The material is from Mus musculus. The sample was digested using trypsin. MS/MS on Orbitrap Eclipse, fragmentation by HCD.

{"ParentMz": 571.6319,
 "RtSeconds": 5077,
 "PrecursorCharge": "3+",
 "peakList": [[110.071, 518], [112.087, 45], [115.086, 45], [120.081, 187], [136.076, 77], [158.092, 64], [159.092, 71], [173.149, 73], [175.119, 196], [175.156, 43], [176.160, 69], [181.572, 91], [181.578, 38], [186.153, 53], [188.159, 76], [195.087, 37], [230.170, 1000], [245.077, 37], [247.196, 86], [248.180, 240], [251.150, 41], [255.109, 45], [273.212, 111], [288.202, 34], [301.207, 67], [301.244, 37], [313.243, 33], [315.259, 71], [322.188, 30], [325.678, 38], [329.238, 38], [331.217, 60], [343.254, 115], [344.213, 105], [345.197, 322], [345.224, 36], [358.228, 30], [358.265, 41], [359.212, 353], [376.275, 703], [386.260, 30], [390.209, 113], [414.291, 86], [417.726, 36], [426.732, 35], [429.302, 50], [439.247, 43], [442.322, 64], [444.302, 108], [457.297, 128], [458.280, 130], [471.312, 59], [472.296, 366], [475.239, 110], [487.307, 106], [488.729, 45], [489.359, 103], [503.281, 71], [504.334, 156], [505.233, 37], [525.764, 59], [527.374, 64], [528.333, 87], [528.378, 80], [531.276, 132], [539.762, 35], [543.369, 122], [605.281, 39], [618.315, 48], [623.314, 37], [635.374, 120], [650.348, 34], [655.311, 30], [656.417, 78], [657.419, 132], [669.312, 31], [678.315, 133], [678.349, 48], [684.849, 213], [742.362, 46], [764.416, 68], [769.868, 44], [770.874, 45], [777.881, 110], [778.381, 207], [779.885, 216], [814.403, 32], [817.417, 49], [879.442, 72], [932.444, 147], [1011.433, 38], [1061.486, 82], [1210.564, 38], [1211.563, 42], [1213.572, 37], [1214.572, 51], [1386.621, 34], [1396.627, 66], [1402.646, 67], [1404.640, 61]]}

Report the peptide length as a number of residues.
Number of residues: 9.

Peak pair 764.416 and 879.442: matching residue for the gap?
The difference is 115.026, which corresponds to aspartate (D), residue mass 115.027.

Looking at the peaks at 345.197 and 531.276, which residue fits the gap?
Gap 186.079: tryptophan (W), residue mass 186.079.

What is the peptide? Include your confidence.
(tmt)-DWFRDEMQK(tmt) (prob. 99%)

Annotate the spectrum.
112.09: Imm-R-NH3
120.08: Imm-F
159.09: Imm-W
230.17: whole tag
345.20: b1
358.27: y1-H2O
376.28: y1
417.73: b4²⁺
475.24: b5²⁺
487.31: y2-NH3
503.28: a2
504.33: y2
531.28: b2
539.76: b6²⁺
605.28: b7²⁺
635.37: y3
650.35: a3
669.31: b8²⁺
678.35: b3
684.85: y8²⁺
764.42: y4
817.42: b4-NH3
879.44: y5
932.44: b5-NH3
1061.49: b6-NH3
Probably co-isolated: (tmt)-ALLELQGHLDGASR/3 at m/z 570.32, with y1 175.12, y4 390.21, b2 414.29, y5 505.23, b3 527.37, b4 656.42